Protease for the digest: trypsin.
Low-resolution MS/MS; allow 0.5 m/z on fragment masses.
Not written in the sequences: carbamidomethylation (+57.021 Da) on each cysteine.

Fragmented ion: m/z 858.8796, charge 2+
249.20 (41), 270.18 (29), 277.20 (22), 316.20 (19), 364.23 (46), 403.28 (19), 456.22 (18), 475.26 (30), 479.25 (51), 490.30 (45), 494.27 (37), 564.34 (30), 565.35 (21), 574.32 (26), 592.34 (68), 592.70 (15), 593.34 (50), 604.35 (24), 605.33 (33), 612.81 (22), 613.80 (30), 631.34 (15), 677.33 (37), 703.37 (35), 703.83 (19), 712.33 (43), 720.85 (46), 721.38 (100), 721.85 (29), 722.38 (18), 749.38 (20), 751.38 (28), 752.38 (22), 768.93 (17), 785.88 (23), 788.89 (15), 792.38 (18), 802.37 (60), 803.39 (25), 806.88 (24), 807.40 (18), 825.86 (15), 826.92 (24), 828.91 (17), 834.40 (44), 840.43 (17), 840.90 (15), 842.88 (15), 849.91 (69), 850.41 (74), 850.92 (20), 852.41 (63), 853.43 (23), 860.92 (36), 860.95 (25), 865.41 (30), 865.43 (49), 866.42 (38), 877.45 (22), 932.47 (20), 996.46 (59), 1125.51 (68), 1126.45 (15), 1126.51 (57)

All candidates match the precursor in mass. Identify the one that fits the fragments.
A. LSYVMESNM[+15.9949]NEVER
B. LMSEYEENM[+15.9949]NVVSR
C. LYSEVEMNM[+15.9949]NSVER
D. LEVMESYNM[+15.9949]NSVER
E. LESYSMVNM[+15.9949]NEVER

Answer C: LYSEVEMNM[+15.9949]NSVER. The matched b and y ions number 4 for A, 4 for B, 16 for C, 7 for D and 3 for E.

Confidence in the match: very high, 99%
Marked peaks: y3 (403.28) | y4 (490.30) | y5 (604.35) | y6 (751.38) | y7 (865.43) | y8 (996.46) | y9 (1125.51) | y10++ (612.81) | y11++ (677.33) | y12++ (720.85) | y13++ (802.37) | b2 (277.20) | b3 (364.23) | b5 (592.34) | b6 (721.38) | b7 (852.41) | b4-H2O (475.26) | b5-H2O (574.32) | b6-H2O (703.37) | b7-H2O (834.40) | a2 (249.20) | a5 (564.34) | precursor-H2O++ (849.91) | b7 M+1 (853.43) | y9 M+1 (1126.45)